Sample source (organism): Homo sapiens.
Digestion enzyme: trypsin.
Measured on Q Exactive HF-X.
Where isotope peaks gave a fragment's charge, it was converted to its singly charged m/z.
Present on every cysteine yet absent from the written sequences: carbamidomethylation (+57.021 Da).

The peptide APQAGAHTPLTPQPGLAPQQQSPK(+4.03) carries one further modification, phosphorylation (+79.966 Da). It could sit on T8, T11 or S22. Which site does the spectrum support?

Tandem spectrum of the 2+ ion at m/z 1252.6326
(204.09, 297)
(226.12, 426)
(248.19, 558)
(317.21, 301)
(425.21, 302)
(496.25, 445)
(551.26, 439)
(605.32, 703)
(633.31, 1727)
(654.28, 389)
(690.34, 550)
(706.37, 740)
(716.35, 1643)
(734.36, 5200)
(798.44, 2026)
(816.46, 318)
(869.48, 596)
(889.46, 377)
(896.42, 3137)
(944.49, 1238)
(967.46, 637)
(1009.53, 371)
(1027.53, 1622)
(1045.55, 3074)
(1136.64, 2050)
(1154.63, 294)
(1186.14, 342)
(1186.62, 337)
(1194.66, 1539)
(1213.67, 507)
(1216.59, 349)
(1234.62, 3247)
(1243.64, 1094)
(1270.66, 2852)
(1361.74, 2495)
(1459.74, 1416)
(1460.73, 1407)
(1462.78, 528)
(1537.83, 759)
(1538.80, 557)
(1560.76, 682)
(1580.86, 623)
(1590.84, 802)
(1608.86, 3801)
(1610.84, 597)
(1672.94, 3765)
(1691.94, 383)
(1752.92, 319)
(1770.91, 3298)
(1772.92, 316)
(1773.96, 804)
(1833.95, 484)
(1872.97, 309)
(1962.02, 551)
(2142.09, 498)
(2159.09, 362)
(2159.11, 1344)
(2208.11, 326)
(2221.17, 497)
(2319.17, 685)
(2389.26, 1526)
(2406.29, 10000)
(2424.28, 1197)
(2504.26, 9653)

The site is S22, and the peptide is written APQAGAHTPLTPQPGLAPQQQS(+79.97)PK(+4.03). S22, not T11, is consistent with y7 at 896.42, y11 at 1234.62 and b17 at 1608.86. Compatible with b8 at 734.36, b17 at 1608.86 and y16 at 1770.91: S22. Not compatible: T8.

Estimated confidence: secure, 99%
Identified fragments:
mz,ion
226.12,internal-PQ
248.19,y2
317.21,y3-H3PO4
425.21,b5
496.25,b6
605.32,a7
633.31,b7
654.28,y5-NH3
706.37,a8
716.35,b8-H2O
734.36,b8
798.44,y7-H3PO4
869.48,y8-H3PO4
896.42,y7
944.49,b10
967.46,y8
1027.53,b11-H2O
1045.55,b11
1136.64,y11-H3PO4
1216.59,y11-H2O
1234.62,y11
1243.64,p-H2O 2+
1270.66,b13
1361.74,y13-H3PO4
1459.74,y13
1462.78,y14-H3PO4
1537.83,b16
1560.76,y14
1580.86,a17
1590.84,b17-H2O
1608.86,b17
1672.94,y16-H3PO4
1752.92,y16-H2O
1770.91,y16
1773.96,y17-H3PO4
1833.95,b19
1962.02,b20
2159.09,b22-H3PO4
2208.11,y21
2319.17,y22-NH3
2504.26,p